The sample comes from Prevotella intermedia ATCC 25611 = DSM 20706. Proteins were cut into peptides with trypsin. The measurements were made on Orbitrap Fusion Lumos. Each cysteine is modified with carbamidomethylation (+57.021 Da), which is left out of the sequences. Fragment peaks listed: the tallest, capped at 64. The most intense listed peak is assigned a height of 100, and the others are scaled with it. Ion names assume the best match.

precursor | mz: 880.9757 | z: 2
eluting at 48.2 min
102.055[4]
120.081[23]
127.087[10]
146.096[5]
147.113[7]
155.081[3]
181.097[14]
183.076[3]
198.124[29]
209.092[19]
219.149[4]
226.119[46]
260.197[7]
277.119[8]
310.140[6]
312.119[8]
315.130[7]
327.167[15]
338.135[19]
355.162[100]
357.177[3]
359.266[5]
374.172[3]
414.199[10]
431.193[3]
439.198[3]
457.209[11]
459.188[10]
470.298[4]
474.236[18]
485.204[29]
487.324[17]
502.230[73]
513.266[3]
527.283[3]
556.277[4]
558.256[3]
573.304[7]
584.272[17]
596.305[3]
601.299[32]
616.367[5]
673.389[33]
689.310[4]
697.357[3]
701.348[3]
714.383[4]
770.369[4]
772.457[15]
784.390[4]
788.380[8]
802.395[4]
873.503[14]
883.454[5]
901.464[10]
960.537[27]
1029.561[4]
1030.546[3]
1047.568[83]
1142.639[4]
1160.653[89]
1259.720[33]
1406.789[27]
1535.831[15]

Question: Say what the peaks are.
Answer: 147.113 y1, 260.197 y2, 359.266 y3, 487.324 y4, 616.367 y5, 673.389 y6, 772.457 y7, 873.503 y8, 960.537 y9, 1047.568 y10, 1160.653 y11, 1259.720 y12, 1406.789 y13, 1535.831 y14, 155.081 b1, 226.119 b2, 355.162 b3, 502.230 b4, 601.299 b5, 714.383 b6, 470.298 y4-NH3, 1029.561 y10-H2O, 1030.546 y10-NH3, 1142.639 y11-H2O, 209.092 b2-NH3, 338.135 b3-NH3, 485.204 b4-NH3, 584.272 b5-NH3, 697.357 b6-NH3, 784.390 b7-NH3, 127.087 a1, 198.124 a2, 327.167 a3, 474.236 a4, 573.304 a5, 277.119 internal EF, 315.130 internal GEQ, 357.177 internal EQV, 414.199 internal VGEQ, 102.055 E immonium, 120.081 F immonium

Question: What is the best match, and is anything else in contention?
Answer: {"(+26)-QAEFVISSTVGEQVIK": "high"}

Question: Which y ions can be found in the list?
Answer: y1, y2, y3, y4, y5, y6, y7, y8, y9, y10, y11, y12, y13 and y14.